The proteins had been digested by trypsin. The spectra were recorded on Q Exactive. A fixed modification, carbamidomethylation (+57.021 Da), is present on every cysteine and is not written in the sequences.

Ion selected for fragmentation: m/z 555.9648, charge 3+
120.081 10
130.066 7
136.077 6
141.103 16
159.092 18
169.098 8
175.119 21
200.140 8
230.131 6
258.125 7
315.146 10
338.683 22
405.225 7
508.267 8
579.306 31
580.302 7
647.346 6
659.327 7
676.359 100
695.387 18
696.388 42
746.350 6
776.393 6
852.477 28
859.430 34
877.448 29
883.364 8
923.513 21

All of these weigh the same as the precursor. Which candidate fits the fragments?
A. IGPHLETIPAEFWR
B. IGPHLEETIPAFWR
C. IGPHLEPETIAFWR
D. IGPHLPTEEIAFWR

IGPHLEETIPAFWR (B). Compare the matched b and y ions: 4 for A, 9 for B, 5 for C and 4 for D.

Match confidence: 99%
Identified fragments:
120.081,immonium F
141.103,int. PA-CO
159.092,immonium W
169.098,int. PA
175.119,y1
338.683,y5 2+
405.225,b4
508.267,y3
579.306,y4
647.346,b6
659.327,y5-NH3
676.359,y5
776.393,b7
859.430,b8-H2O
877.448,b8